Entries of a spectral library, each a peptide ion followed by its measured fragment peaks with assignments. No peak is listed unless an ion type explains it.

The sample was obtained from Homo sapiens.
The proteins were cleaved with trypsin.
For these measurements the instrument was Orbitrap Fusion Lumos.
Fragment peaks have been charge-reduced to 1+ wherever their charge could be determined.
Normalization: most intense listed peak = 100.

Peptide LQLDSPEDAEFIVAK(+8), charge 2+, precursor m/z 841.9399
120.081/2 immonium F | 137.116/2 y1-18 |
214.155/7 a2 | 225.123/14 b2-17 |
226.164/7 y2 | 229.119/2 internal LD |
242.150/82 b2 | 298.139/3 internal LDS-18 |
316.151/4 internal LDS | 325.232/7 y3 |
355.235/11 b3 | 357.177/2 internal QLD |
438.317/4 y4 | 444.209/4 internal QLDS |
470.262/5 b4 | 539.283/3 b5-18 |
542.209/1 internal PEDAE | 557.292/6 b5 |
585.385/4 y5 | 689.279/3 internal PEDAEF |
714.429/2 y6 | 785.393/2 y14^2+ |
785.467/6 y7 | 832.937/4 prec-18^2+ |
900.493/7 y8 | 1029.539/3 y9 |
1098.493/1 b10 | 1126.588/100 y10 |
1213.620/55 y11 | 1227.558/2 b11-18 |
1310.627/5 y12-18 | 1328.647/67 y12 |
1423.715/3 y13-18 | 1441.731/98 y13 |
1551.777/7 y14-18
ID confidence: confident

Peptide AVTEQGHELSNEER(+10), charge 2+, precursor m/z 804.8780
143.117/1 a2 | 171.112/1 b2 |
185.127/1 y1 | 272.160/2 b3 |
314.169/2 y2 | 557.255/1 y4 |
595.775/2 y10-18^2+ | 644.288/3 y5 |
711.316/2 y12-17^2+ | 723.343/1 b7 |
757.371/4 y6 | 795.873/5 prec-18^2+ |
852.384/3 b8 | 886.415/6 y7 |
965.469/2 b9 | 1023.474/4 y8 |
1080.495/13 y9 | 1191.528/3 y10-17 |
1208.555/6 y10 | 1295.588/2 b12 |
1319.588/2 y11-18 | 1337.598/4 y11 |
1424.624/1 b13 | 1438.645/18 y12 |
1537.712/1 y13 | 1608.753/100 prec
ID confidence: confident